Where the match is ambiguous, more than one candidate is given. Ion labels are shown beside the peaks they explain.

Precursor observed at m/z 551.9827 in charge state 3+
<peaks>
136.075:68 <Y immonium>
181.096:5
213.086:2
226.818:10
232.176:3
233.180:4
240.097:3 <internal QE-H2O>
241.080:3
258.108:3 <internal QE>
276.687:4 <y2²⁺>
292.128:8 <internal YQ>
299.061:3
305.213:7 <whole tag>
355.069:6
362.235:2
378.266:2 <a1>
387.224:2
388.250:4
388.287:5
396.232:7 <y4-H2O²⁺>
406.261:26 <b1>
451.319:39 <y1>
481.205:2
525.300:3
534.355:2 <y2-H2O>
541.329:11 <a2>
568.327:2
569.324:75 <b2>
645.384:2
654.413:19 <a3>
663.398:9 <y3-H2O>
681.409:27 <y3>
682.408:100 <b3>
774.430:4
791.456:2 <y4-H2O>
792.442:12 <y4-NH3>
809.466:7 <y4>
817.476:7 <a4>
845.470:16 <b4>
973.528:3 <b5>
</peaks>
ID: [+304.2071]-TYLYQETK[+304.2071]
How sure: 99%
Chemical formula: C64[13C]14H122N12[15N]4O22
Explained intensity: 88%
Bonds covered: 7 of 7
Neutral mass: 1652.926 Da
Residues whose order the peaks leave open: none

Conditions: Digestion protease: trypsin. Data acquired on Orbitrap Fusion Lumos.